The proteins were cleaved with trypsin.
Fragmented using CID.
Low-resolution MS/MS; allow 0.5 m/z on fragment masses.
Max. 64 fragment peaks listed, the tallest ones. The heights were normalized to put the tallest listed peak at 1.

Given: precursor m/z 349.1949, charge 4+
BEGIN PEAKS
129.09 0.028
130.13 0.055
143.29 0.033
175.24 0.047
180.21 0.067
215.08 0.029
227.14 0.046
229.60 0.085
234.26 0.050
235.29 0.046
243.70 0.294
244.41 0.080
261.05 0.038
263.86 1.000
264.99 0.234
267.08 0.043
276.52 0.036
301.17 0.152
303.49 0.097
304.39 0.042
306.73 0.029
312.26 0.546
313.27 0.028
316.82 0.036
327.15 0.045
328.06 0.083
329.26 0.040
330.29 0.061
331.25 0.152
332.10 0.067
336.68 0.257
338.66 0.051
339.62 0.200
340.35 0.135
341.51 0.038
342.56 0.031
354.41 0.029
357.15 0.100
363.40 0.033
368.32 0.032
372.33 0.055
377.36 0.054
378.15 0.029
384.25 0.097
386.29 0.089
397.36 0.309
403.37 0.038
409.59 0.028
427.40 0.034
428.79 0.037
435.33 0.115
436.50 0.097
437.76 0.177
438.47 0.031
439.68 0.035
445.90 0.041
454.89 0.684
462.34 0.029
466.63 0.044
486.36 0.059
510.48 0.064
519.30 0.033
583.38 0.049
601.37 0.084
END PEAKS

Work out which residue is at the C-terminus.
Arginine, symbol R.

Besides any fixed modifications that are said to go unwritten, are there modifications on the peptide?
The answer is no.

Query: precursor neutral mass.
The calculation (m/z − 1.00728) × 4 returns 1392.750 Da.

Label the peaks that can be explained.
175.24 is y(1) +R; 263.86 is y(4)++ +HLT; 312.26 is y(5)++ +P; 397.36 is y(7)++ +VA; 454.89 is y(8)++ +D; 357.15 is b(3) +SRL; 486.36 is b(4) +E; 243.70 is b(4)++; 601.37 is b(5) +D; 301.17 is b(5)++; 386.29 is b(7)++ +VA

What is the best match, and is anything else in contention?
{"SRLEDVAPHLTR": "99%"}